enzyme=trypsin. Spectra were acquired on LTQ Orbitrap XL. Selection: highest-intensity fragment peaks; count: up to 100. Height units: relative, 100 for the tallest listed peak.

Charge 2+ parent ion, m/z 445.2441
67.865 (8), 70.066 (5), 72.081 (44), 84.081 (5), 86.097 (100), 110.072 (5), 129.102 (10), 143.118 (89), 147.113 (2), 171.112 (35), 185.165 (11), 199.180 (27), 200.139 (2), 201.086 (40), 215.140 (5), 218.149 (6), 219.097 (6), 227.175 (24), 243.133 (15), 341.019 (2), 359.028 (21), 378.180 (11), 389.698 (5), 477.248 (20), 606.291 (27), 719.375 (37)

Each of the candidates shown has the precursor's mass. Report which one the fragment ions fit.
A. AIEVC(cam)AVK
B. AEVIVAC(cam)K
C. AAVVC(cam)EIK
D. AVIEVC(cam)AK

D, peptide AVIEVC(cam)AK. Matching b and y ions: 2 for A, 4 for B, 1 for C and 7 for D.

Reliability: near certain, 99%
Explained peaks:
147.11,y_1
218.15,y_2
378.18,y_3
477.25,y_4
606.29,y_5
719.38,y_6
171.11,b_2
129.10,y_1-18
200.14,y_2-18
143.12,a_2
215.14,int IE-28
243.13,int IE
72.08,imm. V
84.08,imm. K-17
86.10,imm. L/I